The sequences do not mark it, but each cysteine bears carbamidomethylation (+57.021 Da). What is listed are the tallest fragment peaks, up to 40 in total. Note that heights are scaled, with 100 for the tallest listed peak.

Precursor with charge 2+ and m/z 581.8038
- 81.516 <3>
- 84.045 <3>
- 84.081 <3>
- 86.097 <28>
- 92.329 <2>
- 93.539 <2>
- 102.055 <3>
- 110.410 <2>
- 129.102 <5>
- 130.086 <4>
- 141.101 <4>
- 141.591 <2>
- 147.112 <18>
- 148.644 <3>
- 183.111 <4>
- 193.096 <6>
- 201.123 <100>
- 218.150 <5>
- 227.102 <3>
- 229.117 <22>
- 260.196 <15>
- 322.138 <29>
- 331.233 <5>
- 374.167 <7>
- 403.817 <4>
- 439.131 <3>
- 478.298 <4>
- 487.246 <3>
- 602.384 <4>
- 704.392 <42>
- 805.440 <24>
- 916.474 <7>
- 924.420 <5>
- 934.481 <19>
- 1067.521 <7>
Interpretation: DLETPEFLAK (0.99)
Modifications: none
Monoisotopic mass: 1161.5918 Da
Bonds covered: 7 of 9
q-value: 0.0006
Measured neutral mass: 1161.593 Da
Annotation:
* 201.12 = a2
* 704.39 = y6
* 86.10 = Imm-L/I
* 805.44 = y7
* 229.12 = b2
* 934.48 = y8
* 147.11 = y1
* 374.17 = int PEF
* 916.47 = y8-H2O
* 129.10 = y1-H2O
* 218.15 = y2
* 331.23 = y3
* 478.30 = y4
* 130.09 = y1-NH3
* 84.08 = Imm-K-NH3
* 227.10 = int PE
* 102.06 = Imm-E
* 84.05 = Imm-E-H2O

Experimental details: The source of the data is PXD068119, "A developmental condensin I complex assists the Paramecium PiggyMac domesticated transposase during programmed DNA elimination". Source organism: Paramecium tetraurelia. Peptides were generated by digestion with trypsin. Instrument used: timsTOF Pro 2.